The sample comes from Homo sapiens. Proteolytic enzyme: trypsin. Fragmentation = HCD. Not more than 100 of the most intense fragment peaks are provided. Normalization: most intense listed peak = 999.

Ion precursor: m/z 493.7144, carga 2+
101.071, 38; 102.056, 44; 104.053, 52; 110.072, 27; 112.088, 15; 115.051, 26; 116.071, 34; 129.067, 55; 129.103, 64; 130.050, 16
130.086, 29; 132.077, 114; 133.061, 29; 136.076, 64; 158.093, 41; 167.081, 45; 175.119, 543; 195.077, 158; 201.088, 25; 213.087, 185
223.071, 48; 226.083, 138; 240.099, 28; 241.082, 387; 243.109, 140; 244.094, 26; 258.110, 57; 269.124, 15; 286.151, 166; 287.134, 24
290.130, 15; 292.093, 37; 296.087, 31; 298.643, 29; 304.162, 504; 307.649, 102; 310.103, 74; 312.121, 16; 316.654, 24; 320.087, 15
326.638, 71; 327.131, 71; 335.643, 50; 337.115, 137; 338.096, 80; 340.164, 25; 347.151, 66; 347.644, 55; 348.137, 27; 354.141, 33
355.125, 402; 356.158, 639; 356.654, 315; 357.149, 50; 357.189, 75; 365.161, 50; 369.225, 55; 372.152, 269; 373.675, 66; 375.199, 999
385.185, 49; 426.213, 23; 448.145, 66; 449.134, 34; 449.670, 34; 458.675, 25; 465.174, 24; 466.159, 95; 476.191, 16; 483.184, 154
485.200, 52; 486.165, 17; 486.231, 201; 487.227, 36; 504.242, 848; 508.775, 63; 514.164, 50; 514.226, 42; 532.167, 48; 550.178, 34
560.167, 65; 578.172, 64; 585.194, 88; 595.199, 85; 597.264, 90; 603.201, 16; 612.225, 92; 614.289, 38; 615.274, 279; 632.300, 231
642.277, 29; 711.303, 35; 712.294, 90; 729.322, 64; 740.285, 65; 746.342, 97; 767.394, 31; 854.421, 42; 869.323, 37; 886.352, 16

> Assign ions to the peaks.
175.119: y1, 304.162: y2, 375.199: y3, 504.242: y4, 632.300: y5, 316.654: y5 2+, 746.342: y6, 373.675: y6 2+, 241.082: b2, 355.125: b3, 483.184: b4, 612.225: b5, 158.093: y1-NH3, 286.151: y2-H2O, 287.134: y2-NH3, 357.189: y3-H2O, 486.231: y4-H2O, 614.289: y5-H2O, 615.274: y5-NH3, 307.649: y5-H2O 2+, 729.322: y6-NH3, 365.161: y6-NH3 2+, 223.071: b2-H2O, 337.115: b3-H2O, 338.096: b3-NH3, 465.174: b4-H2O, 466.159: b4-NH3, 595.199: b5-NH3, 213.087: a2, 327.131: a3, 485.200: precursor-NH3 2+, 201.088: int. EA, 226.083: int. EN-H2O, 240.099: int. QE-H2O, 243.109: int. NQ, 244.094: int. EN, 258.110: int. QE, 354.141: int. ENQ-H2O, 372.152: int. ENQ, 101.071: immonium Q, 102.056: immonium E, 112.088: immonium R-NH3

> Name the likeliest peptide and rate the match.
1. (pyro)-QENQEAER | 0.99

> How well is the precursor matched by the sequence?
We calculate m/z 493.7123, so the error is +4.2 ppm.